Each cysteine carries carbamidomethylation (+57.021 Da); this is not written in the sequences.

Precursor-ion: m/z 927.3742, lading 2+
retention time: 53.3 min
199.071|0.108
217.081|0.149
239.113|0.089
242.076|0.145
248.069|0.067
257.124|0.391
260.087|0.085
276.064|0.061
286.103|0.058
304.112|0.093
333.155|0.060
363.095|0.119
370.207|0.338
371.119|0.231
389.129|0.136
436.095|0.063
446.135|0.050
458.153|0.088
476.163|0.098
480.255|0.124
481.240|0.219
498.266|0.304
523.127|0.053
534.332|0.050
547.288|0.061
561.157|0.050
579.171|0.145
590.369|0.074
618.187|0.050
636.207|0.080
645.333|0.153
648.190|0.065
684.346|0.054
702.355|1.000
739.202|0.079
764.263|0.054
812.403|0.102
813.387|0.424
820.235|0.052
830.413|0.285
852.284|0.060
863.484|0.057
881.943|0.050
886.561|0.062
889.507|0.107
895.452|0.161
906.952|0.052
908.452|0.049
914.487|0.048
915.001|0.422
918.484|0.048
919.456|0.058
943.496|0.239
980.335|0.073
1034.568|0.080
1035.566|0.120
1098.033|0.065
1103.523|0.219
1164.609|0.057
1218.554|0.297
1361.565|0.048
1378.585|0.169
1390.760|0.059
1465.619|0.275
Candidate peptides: {"(carb)-ESESCDCLQGFQLTH": "99%"}
PTMs: carbamylation on the N-terminus | Monoisotopic mass: 1852.7356 Da | Precursor mass error: -1.0 ppm | Cleavages seen: 12 of 14 | Residues the ladder does not order: E1-S2, T14-H15
Peak identities:
199.071|0.108 (internal-SE-H2O)
217.081|0.149 (internal-SE)
239.113|0.089 (y2-H2O+)
242.076|0.145 (b2-H2O+)
248.069|0.067 (internal-SC)
257.124|0.391 (y2+)
260.087|0.085 (b2+)
276.064|0.061 (internal-CD)
286.103|0.058 (internal-SES-H2O)
304.112|0.093 (internal-SES)
333.155|0.060 (internal-QGF)
363.095|0.119 (internal-SCD)
370.207|0.338 (y3+)
371.119|0.231 (b3-H2O+)
389.129|0.136 (b3+)
436.095|0.063 (internal-CDC)
446.135|0.050 (unknown)
458.153|0.088 (b4-H2O+)
476.163|0.098 (b4+)
480.255|0.124 (y4-H2O+)
481.240|0.219 (y4-NH3+)
498.266|0.304 (y4+)
523.127|0.053 (internal-SCDC)
534.332|0.050 (unknown)
547.288|0.061 (unknown)
561.157|0.050 (unknown)
579.171|0.145 (unknown)
590.369|0.074 (unknown)
618.187|0.050 (b5-H2O+)
636.207|0.080 (unknown)
645.333|0.153 (y5+)
648.190|0.065 (unknown)
684.346|0.054 (y6-H2O+)
702.355|1.000 (y6+)
739.202|0.079 (unknown)
764.263|0.054 (unknown)
812.403|0.102 (y7-H2O+)
813.387|0.424 (y7-NH3+)
820.235|0.052 (unknown)
830.413|0.285 (y7+)
852.284|0.060 (unknown)
863.484|0.057 (unknown)
881.943|0.050 (unknown)
886.561|0.062 (unknown)
889.507|0.107 (unknown)
895.452|0.161 (unknown)
906.952|0.052 (unknown)
908.452|0.049 (unknown)
914.487|0.048 (unknown)
915.001|0.422 (unknown)
918.484|0.048 (unknown)
919.456|0.058 (unknown)
943.496|0.239 (y8+)
980.335|0.073 (unknown)
1034.568|0.080 (unknown)
1035.566|0.120 (unknown)
1098.033|0.065 (unknown)
1103.523|0.219 (y9+)
1164.609|0.057 (unknown)
1218.554|0.297 (y10+)
1361.565|0.048 (y11-NH3+)
1378.585|0.169 (y11+)
1390.760|0.059 (unknown)
1465.619|0.275 (y12+)

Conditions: The sample was sourced from Homo sapiens. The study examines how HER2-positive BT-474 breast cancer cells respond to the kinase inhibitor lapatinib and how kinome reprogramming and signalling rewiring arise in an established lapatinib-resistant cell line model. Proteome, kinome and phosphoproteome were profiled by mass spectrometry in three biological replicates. Recorded for this sample: strain: BT-474; material: cultured breast cancer cells; extract: full proteome, hydrophilic strong anion exchange fractionation; fraction: 20. Fragmentation used: HCD.